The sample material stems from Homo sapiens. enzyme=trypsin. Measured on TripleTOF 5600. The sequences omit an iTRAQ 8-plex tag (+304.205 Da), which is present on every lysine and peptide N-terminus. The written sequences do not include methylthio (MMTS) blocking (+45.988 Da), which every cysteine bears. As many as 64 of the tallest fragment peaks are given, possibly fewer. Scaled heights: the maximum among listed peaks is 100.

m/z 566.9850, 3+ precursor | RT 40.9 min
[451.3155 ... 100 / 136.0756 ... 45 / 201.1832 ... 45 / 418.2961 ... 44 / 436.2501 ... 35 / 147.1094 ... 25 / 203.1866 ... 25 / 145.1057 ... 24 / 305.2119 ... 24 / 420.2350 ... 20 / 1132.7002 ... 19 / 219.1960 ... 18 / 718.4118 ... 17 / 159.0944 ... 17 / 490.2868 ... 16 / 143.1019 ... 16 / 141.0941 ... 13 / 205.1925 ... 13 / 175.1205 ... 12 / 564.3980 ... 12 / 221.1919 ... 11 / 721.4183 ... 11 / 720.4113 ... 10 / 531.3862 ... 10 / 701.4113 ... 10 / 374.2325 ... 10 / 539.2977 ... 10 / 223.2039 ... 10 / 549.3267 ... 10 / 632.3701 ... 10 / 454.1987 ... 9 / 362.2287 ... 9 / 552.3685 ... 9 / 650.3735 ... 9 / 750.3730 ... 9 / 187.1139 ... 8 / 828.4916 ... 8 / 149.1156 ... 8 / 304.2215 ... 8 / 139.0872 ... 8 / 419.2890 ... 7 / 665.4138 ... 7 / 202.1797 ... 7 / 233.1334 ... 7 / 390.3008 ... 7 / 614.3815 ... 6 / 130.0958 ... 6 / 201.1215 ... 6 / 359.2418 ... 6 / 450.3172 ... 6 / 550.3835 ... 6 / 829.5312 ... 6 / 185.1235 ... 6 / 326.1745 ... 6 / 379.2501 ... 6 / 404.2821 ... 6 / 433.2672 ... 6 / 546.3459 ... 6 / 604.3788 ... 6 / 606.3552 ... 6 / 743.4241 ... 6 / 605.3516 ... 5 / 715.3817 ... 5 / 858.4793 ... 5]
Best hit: LMTAYNSYK
Confidence in the match: high
Modified residues: only the fixed ones
Matched intensity: 32%
Bond coverage: 7 of 8
From protein: Protein sel-1 homolog 1 (SEL1L, Q9UBV2)
Location: 559-567
Observed mass: 1697.933 Da
Fragment assignments: 136.0756 -> Y immonium | 305.2119 -> cleaved tag | 390.3008 -> a_1 | 418.2961 -> b_1 | 451.3155 -> y_1 | 549.3267 -> b_2 | 614.3815 -> y_2 | 632.3701 -> b_3-H2O | 650.3735 -> b_3 | 701.4113 -> y_3 | 721.4183 -> b_4